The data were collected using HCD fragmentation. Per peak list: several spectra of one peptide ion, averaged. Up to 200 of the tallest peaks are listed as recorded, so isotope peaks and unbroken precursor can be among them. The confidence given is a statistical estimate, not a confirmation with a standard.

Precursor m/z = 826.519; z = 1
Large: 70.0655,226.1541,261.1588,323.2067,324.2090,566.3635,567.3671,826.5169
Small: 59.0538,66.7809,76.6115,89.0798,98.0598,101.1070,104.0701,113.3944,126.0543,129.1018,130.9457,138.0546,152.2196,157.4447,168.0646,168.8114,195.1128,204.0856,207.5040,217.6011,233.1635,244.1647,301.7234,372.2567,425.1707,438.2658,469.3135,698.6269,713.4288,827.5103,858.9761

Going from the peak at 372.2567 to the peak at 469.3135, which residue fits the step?
The interval measures 97.0568 and matches proline (P), residue mass 97.0528.

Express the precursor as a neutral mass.
It comes to 825.512 Da, via (m/z − 1.00728) × 1.

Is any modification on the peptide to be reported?
None.

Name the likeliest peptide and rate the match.
LFPPKPK
Estimated confidence: confident

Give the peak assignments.
70.0655 imm. P | 101.1070 imm. K | 129.1018 y1-H2O+ | 195.1128 int PP | 226.1541 y2-H2O+ | 233.1635 a2+ | 244.1647 y2+ | 261.1588 b2+ | 323.2067 int PPK | 324.2090 int PPK isotope | 372.2567 y3+ | 469.3135 y4+ | 566.3635 y5+ | 567.3671 y5+ isotope | 713.4288 y6+ | 826.5169 precursor+ | 827.5103 precursor+ isotope

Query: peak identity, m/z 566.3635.
The annotation at m/z 566.3635 is y5+, which stands for the last 5 residues (PPKPK), charge 1+.

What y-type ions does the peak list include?
y2, y3, y4, y5 and y6.

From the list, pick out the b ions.
b2.